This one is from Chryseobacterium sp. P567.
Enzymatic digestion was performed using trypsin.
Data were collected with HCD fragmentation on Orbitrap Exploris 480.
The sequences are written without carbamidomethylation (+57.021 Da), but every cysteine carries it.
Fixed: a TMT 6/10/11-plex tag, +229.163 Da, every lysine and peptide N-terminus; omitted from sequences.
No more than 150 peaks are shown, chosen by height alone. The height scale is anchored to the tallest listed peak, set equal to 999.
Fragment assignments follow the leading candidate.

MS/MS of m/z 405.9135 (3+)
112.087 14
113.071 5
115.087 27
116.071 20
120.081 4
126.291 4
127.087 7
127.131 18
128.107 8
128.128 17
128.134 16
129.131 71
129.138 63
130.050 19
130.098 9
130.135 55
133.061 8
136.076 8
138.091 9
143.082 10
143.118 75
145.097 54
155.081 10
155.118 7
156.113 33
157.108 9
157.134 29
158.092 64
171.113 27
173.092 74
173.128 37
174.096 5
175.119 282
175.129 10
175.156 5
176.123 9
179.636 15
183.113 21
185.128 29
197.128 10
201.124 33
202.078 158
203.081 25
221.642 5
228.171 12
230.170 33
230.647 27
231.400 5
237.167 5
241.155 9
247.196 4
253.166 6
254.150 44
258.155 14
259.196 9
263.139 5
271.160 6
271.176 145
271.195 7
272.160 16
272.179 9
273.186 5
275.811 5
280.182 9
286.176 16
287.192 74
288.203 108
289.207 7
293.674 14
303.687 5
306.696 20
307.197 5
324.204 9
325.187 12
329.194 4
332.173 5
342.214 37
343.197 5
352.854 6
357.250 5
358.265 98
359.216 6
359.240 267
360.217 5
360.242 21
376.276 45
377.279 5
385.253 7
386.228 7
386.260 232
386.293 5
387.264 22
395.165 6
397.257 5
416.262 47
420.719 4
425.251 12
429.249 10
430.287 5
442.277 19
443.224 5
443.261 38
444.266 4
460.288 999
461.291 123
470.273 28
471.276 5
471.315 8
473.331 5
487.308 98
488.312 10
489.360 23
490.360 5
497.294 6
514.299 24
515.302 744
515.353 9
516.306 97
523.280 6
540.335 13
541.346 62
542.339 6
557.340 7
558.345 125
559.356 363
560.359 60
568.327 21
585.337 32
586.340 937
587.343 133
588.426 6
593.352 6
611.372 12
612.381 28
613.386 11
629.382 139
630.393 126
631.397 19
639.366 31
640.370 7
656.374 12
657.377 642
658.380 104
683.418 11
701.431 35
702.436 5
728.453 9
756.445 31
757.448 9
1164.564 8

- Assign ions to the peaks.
  y1 +R (175.119), y2 +L (288.203), y3 +A (359.240), y4 +T (460.288), y4++ (230.647), y5 +V (559.356), y5++ (280.182), y6 +A (630.393), y7 +A (701.431), b1 +G (287.192), b2 +V (386.260), b3 +E (515.302), b4 +A (586.340), b5 +A (657.377), b6 +V (756.445), y1-H2O (157.108), y1-NH3 (158.092), y2-NH3 (271.176), y3-NH3 (342.214), y4-H2O (442.277), y4-NH3 (443.261), y4-H2O++ (221.642), y5-H2O (541.346), y6-H2O (612.381), y6-H2O++ (306.696), y7-H2O (683.418), b3-H2O (497.294), b4-H2O (568.327), b5-H2O (639.366), a1 (259.196), a2 (358.265), a3 (487.308), a4 (558.345), a5 (629.382), a6 (728.453), internal AA-CO (115.087), internal AA (143.082), internal AV-CO (143.118), internal TA-CO (145.097), internal TA-H2O (155.081), internal AL-CO (157.134), internal AV (171.113), internal TA (173.092), internal VT-CO (173.128), internal VT-H2O (183.113), internal AL (185.128), internal VT (201.124), internal AVT-H2O (254.150), internal AVT (272.160), internal TAL (286.176), internal AAVT (343.197), Imm-R-NH3 (112.087), tag ion (230.170), reporter (127.131), reporter (128.128), reporter (128.134), reporter (129.131), reporter (129.138), reporter (130.135), internal TA iso1 (174.096), y1 iso1 (176.123), y2-NH3 iso1 (272.179), y2 iso1 (289.207), y6-H2O++ iso1 (307.197), y3 iso1 (360.242), b2 iso1 (387.264), y4-NH3 iso1 (444.266), y4 iso1 (461.291), a3 iso1 (488.312), b3 iso1 (516.306), y5 iso1 (560.359), b4 iso1 (587.343), y6-H2O iso1 (613.386), y6 iso1 (631.397), b5-H2O iso1 (640.370), b5 iso1 (658.380), y7 iso1 (702.436), b6 iso1 (757.448)

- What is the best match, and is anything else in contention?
  GVEAAVTALR (prob. 0.99)

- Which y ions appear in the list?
  y1, y2, y3, y4, y5, y6 and y7.

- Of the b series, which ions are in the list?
  b1, b2, b3, b4, b5 and b6.

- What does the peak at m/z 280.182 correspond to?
  m/z 280.182 is identified as y5++, representing the last 5 residues (VTALR), charge 2+.